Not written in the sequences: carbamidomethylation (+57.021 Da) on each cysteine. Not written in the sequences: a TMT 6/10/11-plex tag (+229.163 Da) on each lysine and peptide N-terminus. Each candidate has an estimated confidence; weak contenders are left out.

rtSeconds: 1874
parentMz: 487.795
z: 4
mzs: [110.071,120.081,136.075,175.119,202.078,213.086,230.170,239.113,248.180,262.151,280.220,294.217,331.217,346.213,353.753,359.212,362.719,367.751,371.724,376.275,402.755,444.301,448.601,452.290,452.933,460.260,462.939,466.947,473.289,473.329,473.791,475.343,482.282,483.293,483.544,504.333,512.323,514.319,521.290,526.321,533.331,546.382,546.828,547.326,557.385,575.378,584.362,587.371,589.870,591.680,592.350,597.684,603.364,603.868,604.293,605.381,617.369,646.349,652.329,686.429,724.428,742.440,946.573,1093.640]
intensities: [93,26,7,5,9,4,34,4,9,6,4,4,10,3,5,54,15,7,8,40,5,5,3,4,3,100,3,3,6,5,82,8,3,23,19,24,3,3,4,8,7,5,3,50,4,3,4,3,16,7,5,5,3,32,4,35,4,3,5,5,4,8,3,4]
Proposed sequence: KFPDFIHTQK
Posterior probability: 0.99
Chemical formula: C84[13C]12H149N18[15N]3O21 | Matched intensity: 60% | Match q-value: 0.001 | Order not shown by the fragments: P3-D4
Assigned peaks:
110.071 → immonium H
120.081 → immonium F
213.086 → internal PD
230.170 → whole tag
239.113 → internal HT
294.217 → b1²⁺
362.719 → y4-H2O²⁺
367.751 → b2²⁺
371.724 → y4²⁺
376.275 → y1
448.601 → b7³⁺
473.791 → b4²⁺
482.282 → b8³⁺
483.293 → parent-H2O⁴⁺
483.544 → parent-NH3⁴⁺
504.333 → y2
547.326 → b5²⁺
587.371 → y3-H2O
603.868 → b6²⁺
605.381 → y3
724.428 → y4-H2O
742.440 → y4
946.573 → b4
1093.640 → b5

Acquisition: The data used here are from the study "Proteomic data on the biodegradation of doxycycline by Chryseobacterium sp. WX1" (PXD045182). Sample: Chryseobacterium sp. P567. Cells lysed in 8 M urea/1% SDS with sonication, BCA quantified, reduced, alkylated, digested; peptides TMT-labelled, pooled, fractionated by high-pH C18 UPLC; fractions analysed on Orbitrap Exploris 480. Sample conditions: strain: WX1; material: cells; time: 24 h; medium: doxycycline degradation medium. enzyme=trypsin. Instrument = Orbitrap Exploris 480; fragmentation = HCD.